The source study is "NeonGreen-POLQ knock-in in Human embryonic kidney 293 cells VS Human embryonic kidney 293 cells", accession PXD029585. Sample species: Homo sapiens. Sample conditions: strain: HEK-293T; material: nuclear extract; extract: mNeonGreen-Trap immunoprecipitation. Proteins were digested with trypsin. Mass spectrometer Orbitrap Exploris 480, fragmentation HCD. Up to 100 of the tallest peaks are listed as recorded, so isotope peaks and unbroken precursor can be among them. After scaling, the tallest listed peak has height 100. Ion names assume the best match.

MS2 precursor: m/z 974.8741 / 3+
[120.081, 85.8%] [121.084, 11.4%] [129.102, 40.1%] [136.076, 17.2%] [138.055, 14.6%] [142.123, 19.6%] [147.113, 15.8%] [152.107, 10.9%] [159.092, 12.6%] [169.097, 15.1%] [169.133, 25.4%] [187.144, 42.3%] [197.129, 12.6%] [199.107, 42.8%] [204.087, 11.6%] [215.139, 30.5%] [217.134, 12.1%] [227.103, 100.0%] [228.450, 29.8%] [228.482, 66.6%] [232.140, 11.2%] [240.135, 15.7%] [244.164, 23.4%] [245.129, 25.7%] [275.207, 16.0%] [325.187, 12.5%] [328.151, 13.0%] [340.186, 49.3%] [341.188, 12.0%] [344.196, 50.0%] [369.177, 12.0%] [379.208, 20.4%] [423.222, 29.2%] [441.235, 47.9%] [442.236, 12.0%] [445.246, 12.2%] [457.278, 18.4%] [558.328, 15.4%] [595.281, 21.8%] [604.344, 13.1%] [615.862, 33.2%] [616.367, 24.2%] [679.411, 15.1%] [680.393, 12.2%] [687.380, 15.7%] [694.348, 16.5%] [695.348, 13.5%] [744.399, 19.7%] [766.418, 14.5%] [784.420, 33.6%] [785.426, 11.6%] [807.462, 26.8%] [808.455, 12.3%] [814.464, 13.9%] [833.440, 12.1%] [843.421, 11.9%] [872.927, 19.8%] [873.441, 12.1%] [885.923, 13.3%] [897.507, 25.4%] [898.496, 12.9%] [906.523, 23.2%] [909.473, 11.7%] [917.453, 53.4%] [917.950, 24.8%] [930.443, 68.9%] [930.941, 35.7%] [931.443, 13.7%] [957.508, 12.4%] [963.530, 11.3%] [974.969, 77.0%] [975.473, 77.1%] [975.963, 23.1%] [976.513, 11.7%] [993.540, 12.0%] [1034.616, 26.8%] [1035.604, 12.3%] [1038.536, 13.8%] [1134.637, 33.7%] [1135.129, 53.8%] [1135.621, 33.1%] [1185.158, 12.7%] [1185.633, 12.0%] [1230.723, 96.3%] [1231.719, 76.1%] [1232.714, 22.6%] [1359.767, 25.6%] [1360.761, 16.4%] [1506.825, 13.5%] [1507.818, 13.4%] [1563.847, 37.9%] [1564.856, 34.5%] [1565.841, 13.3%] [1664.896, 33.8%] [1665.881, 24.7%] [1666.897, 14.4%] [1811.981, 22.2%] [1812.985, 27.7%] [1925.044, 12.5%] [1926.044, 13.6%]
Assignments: 147.113 = y1, 275.207 = y2, 679.411 = y5, 807.462 = y6, 1034.616 = y8, 1230.723 = y10, 615.862 = y10(2+), 680.393 = y11(2+), 1506.825 = y12, 1664.896 = y14, 1811.981 = y15, 1925.044 = y16, 1134.637 = y19(2+), 1185.158 = y20(2+), 215.139 = b2, 441.235 = b4, 1359.767 = b12, 1563.847 = b14, 129.102 = y1-H2O, 197.129 = b2-H2O, 423.222 = b4-H2O, 187.144 = a2, 325.187 = internal PVQ, 328.151 = internal TPE, 340.186 = internal PEL, 344.196 = internal PFV, 445.246 = internal TPFV, 457.278 = internal PFVL, 120.081 = immonium F, 136.076 = immonium Y, 121.084 = immonium F 13C, 341.188 = internal PEL 13C, 442.236 = b4 13C, 616.367 = y10(2+) 13C, 1135.129 = y19(2+) 13C, 1135.621 = y19(2+) 13C2, 1231.719 = y10 13C, 1232.714 = y10 13C2, 1360.761 = b12 13C, 1507.818 = y12 13C, 1564.856 = b14 13C, 1812.985 = y15 13C, 1926.044 = y16 13C
Peptide candidates:
  LTPELTPFVLFTGFEPVQVQQYIKK: secure, 99%
Modified residues: none
Chemical formula: C141H216N30O37
Error: +2.1 ppm
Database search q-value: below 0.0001
Precursor neutral mass: 2921.600 Da